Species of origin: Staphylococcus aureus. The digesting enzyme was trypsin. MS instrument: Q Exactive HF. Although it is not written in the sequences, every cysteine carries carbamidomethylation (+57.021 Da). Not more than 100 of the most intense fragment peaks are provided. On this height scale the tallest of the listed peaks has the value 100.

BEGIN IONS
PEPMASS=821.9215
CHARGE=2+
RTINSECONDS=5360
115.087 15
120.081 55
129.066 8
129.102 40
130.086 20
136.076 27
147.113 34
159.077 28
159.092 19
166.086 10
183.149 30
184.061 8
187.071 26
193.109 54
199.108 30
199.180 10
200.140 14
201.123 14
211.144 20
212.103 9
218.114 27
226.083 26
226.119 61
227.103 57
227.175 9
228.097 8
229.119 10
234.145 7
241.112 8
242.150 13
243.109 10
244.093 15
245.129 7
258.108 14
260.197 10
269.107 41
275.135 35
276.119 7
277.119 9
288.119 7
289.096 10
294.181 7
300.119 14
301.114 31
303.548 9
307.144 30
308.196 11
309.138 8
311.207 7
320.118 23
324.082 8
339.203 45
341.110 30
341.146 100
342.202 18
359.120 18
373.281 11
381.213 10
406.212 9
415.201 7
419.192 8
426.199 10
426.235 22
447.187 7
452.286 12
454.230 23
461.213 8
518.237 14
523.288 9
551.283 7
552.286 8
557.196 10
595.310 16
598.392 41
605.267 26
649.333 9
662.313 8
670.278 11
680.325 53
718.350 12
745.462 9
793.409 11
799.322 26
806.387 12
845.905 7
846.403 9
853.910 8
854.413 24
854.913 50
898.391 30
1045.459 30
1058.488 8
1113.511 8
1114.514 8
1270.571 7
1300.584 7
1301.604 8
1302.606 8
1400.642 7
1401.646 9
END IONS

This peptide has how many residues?
Length: 14 residues.

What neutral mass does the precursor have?
1641.828 Da [(m/z − 1.00728) × 2].

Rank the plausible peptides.
HMCGALEVFPQIIK - good, 90%

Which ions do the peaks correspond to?
y1 (147.113) | y2 (260.197) | y3 (373.281) | y5 (598.392) | y6 (745.462) | b2 (269.107) | b5 (557.196) | b6 (670.278) | b7 (799.322) | b8 (898.391) | b9 (1045.459) | b11 (1270.571) | y1-H2O (129.102) | y1-NH3 (130.086) | a2 (241.112) | imm(F) (120.081)

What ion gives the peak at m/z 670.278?
The annotation at m/z 670.278 is b6, which stands for the first 6 residues (HMCGAL), charge 1+.

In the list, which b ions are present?
b2, b5, b6, b7, b8, b9 and b11.

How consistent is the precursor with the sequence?
Expected m/z 821.9258; deviation -5.3 ppm.

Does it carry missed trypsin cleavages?
It has none.